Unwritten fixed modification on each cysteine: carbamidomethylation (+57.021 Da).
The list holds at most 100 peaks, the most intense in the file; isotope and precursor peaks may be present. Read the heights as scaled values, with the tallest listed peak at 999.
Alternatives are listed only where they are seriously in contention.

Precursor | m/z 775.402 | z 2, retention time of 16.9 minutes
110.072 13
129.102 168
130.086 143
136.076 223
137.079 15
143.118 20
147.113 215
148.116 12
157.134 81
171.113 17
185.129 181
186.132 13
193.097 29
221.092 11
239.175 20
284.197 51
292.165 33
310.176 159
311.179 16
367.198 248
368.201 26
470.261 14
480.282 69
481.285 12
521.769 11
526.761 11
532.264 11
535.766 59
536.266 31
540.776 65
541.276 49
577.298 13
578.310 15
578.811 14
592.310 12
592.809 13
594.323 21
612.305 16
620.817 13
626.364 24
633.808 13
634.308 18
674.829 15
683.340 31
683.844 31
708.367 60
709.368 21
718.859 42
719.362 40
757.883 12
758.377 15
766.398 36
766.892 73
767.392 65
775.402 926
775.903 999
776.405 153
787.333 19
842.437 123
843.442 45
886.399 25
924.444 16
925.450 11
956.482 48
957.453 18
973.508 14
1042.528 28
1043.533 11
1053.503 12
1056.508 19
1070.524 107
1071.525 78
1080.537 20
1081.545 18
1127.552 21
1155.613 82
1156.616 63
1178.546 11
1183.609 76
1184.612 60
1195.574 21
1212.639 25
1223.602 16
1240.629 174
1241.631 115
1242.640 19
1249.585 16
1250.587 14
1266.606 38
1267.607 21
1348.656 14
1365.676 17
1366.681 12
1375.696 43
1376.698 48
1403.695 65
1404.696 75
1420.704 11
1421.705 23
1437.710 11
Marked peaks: y1 +K = 147.11, y2 +Y = 310.18, y3 +G = 367.20, y4 +L = 480.28, y5 +N = 594.32, y6 +N = 708.37, y8 +TD = 924.44, y9 +R = 1080.54, y9^2 = 540.78, y10 +D = 1195.57, y11 +A = 1266.61, y11^2 = 633.81, y12 +V = 1365.68, y12^2 = 683.34, y13^2 +A = 718.86, b2 +IA = 185.13, b3 +V = 284.20, b5 +AD = 470.26, b6 +R = 626.36, b8 +TD = 842.44, b9 +N = 956.48, b10 +N = 1070.52, b10^2 = 535.77, b11 +L = 1183.61, b11^2 = 592.31, b12 +G = 1240.63, b12^2 = 620.82, b13 +Y = 1403.70, y1-18 = 129.10, y1-17 = 130.09, y2-18 = 292.17, y5-17 = 577.30, y9-17^2 = 532.26, y10-17 = 1178.55, y11-17 = 1249.59, y12-17 = 1348.66, y12-17^2 = 674.83, b10-17 = 1053.50, b10-18^2 = 526.76, b12-17 = 1223.60, b12-17^2 = 612.31, a2 = 157.13, a10 = 1042.53, a11 = 1155.61, a12 = 1212.64, a13 = 1375.70, precursor-18^2 = 766.40, precursor-17^2 = 766.89, precursor^2 = 775.40, internal-AV-28 = 143.12, internal-AV = 171.11, internal-GY-28 = 193.10, internal-GY = 221.09, Y immonium = 136.08, Y immonium 13C = 137.08, y1 13C = 148.12, b2 13C = 186.13, y2 13C = 311.18, y3 13C = 368.20, y4 13C = 481.29, b10^2 13C = 536.27, y9^2 13C = 541.28, b11^2 13C = 592.81, y11^2 13C = 634.31, y12^2 13C = 683.84, y6 13C = 709.37, y13^2 13C = 719.36, precursor-17^2 13C = 767.39, precursor^2 13C = 775.90, precursor^2 13C2 = 776.41, b8 13C = 843.44, y8 13C = 925.45, a10 13C = 1043.53, b10 13C = 1071.53, y9 13C = 1081.55, a11 13C = 1156.62, b11 13C = 1184.61, b12 13C = 1241.63, b12 13C2 = 1242.64, y11-17 13C = 1250.59, y11 13C = 1267.61, y12 13C = 1366.68, a13 13C = 1376.70, b13 13C = 1404.70
Assignment: IAVADRTDNNLGYK [near certain]
Chemical formula: C66H108N20O23
Matched intensity: 96%
Bond coverage: 12 of 13
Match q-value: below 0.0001
Protein's organism: Aliivibrio salmonicida
Neutral mass: 1548.789 Da
Order taken from the database: T7-D8

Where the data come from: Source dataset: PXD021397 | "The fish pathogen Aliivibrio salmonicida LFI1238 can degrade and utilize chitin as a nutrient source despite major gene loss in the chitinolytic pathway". Organism(s): Aliivibrio salmonicida LFI1238. The sample: strain: LFI1238; medium: minimal medium with 1% beta-chitin as sole carbon source; time: mid-exponential phase. Protease: trypsin. Spectra were acquired by HCD fragmentation; the instrument was Q Exactive.